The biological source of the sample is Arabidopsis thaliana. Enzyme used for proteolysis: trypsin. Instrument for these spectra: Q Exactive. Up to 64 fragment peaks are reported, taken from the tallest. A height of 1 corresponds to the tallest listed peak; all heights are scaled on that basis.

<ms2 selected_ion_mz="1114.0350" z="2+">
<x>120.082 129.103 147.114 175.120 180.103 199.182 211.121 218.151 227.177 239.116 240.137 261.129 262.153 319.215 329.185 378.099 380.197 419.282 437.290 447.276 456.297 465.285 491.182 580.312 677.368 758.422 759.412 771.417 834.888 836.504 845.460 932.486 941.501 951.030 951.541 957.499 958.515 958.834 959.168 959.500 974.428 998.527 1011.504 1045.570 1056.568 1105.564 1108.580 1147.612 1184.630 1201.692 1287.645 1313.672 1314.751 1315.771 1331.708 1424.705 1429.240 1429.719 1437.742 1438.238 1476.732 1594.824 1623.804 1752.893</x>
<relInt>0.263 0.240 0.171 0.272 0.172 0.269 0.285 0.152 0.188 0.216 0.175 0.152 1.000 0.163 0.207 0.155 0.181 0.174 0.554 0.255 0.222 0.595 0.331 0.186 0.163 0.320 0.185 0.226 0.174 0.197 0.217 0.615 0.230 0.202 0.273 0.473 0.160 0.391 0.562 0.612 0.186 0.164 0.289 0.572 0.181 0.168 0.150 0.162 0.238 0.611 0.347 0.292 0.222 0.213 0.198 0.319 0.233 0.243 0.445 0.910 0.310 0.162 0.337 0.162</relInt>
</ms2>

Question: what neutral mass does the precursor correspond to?
Neutral mass = 2 × (m/z − 1.00728) = 2226.055 Da.

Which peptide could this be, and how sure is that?
IM[Oxidation]DDIFYEQVWNSNPALR - 99%

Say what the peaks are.
120.082 is imm F, 175.120 is y1+, 261.129 is b2+, 456.297 is y4+, 491.182 is b4+, 771.417 is y7+, 957.499 is y8+, 1056.568 is y9+, 1184.630 is y10+, 1313.672 is y11+, 1476.732 is y12+, 1623.804 is y13+

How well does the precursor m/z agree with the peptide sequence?
m/z (calc) = 1114.0281; error = +6.2 ppm.

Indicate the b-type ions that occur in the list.
b2 and b4.

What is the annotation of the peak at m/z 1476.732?
At m/z 1476.732 the ion is y12+, which denotes the last 12 residues (YEQVWNSNPALR), charge 1+.